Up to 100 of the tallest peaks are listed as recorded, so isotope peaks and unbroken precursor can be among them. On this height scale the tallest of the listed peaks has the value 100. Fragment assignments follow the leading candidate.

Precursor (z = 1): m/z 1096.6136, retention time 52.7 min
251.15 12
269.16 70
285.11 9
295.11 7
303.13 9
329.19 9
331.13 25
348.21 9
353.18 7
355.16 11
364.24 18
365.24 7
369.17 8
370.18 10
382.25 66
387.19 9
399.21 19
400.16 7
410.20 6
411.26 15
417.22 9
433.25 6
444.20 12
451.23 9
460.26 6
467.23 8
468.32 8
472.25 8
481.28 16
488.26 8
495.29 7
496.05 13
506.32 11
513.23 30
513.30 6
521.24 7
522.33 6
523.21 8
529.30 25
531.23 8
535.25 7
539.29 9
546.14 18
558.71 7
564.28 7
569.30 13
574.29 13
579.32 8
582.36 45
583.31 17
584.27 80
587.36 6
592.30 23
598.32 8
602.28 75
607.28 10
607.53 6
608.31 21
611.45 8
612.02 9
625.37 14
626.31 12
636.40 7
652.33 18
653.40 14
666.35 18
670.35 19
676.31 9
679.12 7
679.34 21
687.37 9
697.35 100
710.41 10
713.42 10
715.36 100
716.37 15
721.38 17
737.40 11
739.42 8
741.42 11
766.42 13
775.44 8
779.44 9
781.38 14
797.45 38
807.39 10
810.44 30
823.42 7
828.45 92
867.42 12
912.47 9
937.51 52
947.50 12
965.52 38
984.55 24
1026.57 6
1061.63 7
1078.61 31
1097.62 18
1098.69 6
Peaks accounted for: 269.16: y2 +HL, 382.25: y3 +L, 582.36: y5 +SL, 653.40: y6 +A, 710.41: y7 +G, 797.45: y8 +S, 912.47: y9 +D, 387.19: b4, 444.20: b5 +G, 602.28: b7 +AS, 715.36: b8 +L, 828.45: b9 +L, 965.52: b10 +H, 251.15: y2-H2O, 364.24: y3-H2O, 779.44: y8-H2O, 584.27: b7-H2O, 697.35: b8-H2O, 810.44: b9-H2O, 947.50: b10-H2O, 687.37: a8, 937.51: a10, 1078.61: parent-H2O, 303.13: int(SGAS), 331.13: int(DSGA), 365.24: y3-H2O 13C, 716.37: b8 13C
Peptide candidates:
* ALDSGASLLHL	0.99
PTMs: none
Molecular formula: C48H81N13O16
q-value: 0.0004
Source protein: Receptor-interacting serine/threonine-protein kinase 4 (RIPK4, P57078)
Residues: 482-492
Precursor neutral mass: 1095.606 Da
Order not shown by the fragments: A1-L2

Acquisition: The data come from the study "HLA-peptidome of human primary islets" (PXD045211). Species of origin: Homo sapiens. Conditions of this sample: material: pancreatic islets; clinical group: non-diabetic donor; treatment: none (untreated); extract: HLA class I-bound peptides (W6/32 immunoprecipitation). The analysis was done without digesting the sample with a protease. Spectra from timsTOF SCP.